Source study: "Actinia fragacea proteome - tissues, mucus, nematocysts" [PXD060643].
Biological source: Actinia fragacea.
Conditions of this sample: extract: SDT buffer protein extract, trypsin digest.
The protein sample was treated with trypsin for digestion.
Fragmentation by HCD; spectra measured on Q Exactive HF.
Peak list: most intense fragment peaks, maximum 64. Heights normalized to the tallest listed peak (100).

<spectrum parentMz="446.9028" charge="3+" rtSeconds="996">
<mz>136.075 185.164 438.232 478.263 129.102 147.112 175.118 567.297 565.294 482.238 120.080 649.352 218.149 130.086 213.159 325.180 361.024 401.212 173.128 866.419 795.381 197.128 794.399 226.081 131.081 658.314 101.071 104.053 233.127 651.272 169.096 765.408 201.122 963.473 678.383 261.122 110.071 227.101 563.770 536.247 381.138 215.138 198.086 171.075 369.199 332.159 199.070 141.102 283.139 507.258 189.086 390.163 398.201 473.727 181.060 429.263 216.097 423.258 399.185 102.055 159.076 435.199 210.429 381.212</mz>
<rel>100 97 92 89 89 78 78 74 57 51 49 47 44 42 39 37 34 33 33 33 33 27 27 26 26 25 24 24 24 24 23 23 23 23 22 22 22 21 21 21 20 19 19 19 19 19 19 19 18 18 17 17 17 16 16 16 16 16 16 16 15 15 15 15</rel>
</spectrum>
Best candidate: IVYPANNPTGHR (confidence 0.99)
Modified residues: none
Explained intensity: 31%
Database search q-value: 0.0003
From protein: Amine oxidase (LOC116308551, A0A6P8J5B0)
Residues: 170-181
Stretches of unproven order: I1-V2, P8-T9, G10-H11
Identified fragments: 110.07 immonium H, 136.08 immonium Y, 175.12 y1, 185.16 a2, 213.16 b2, 283.14 int. PAN, 332.16 int. YPA, 369.20 y3, 473.73 y9-NH3^2, 482.24 y9^2, 563.77 y10^2, 567.30 y5, 795.38 y7, 866.42 y8, 963.47 y9